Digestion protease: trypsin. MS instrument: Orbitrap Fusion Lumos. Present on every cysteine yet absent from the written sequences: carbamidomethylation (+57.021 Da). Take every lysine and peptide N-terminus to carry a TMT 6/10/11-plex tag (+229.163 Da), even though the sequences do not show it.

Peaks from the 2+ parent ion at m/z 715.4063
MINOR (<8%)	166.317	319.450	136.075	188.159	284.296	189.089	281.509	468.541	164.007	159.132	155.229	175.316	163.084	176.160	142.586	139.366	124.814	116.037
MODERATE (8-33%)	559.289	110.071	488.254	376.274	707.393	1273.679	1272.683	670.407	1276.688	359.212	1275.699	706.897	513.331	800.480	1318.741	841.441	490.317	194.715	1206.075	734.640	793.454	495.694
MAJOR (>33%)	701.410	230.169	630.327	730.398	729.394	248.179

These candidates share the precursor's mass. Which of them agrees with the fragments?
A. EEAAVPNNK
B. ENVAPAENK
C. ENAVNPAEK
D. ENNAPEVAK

Best fit: A
Ion types: b and y; matched: 9 for A, 3 for B, 2 for C and 2 for D.

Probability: 99%
Labelled peaks: y1 376.274; y2 490.317; y4 701.410; y5 800.480; b1 359.212; b2 488.254; b3 559.289; b4 630.327; b5 729.394; precursor-NH3++ 706.897; tag ion 230.169